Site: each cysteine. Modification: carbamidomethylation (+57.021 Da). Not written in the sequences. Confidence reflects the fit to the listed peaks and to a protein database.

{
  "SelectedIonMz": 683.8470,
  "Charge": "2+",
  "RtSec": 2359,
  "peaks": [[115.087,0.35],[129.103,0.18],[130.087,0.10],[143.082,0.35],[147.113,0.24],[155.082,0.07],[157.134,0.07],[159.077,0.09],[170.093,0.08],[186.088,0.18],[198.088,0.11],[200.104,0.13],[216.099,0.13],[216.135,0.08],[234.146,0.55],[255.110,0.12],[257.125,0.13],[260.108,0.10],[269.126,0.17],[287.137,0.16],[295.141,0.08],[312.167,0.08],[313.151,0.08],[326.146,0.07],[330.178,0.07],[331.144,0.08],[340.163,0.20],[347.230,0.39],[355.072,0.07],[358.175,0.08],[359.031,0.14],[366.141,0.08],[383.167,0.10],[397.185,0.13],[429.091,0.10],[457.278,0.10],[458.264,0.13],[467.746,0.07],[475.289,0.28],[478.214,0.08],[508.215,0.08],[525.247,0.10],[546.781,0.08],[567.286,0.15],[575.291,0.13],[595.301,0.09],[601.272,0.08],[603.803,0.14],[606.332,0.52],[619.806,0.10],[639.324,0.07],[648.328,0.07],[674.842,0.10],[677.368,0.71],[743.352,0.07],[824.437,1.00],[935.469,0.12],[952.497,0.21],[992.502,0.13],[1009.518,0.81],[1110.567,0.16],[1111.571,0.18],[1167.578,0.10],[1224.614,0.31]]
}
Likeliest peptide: AAGGTGQFAMQLSK, probability 0.99
Modifications: none
Molecular formula: C58H95N17O19S
Matched intensity: 84%
From protein: Prostaglandin reductase 3 (PTGR3, Q8N4Q0)
Position in protein: 181-194
Organism: Homo sapiens
Neutral mass: 1365.679 Da
Order taken from the database: none
Identified fragments:
824.437: y7+
1009.518: y9+
677.368: y6+
234.146: y2+
606.332: y5+
347.230: y3+
115.087: a2+
143.082: b2+
1224.614: y12+
475.289: y4+
147.113: y1+
952.497: y8+
340.163: b5-H2O+
129.103: y1-H2O+
1111.571: y10+ isotope
186.088: internal-GQ
269.126: internal-TGQ-H2O
287.137: internal-TGQ
1110.567: y10+
603.803: y12-H2O++
257.125: b4+
216.099: internal-GGT
458.264: y4-NH3+
575.291: y11-H2O++
200.104: b3+
397.185: b6-H2O+
935.469: y8-NH3+
198.088: internal-GGT-H2O
130.087: y1-NH3+
674.842: precursor-H2O++
1167.578: y11+
457.278: y4-H2O+
260.108: internal-MQ
525.247: b7-H2O+
159.077: internal-GT
478.214: internal-QFAM
331.144: internal-AMQ
216.135: y2-H2O+
546.781: y10-H2O++
358.175: b5+
639.324: y13-H2O++
467.746: y8-H2O++
743.352: b9-H2O+
648.328: y13++
330.178: a5+

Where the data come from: Species sampled: Homo sapiens. Fragmentation method: HCD.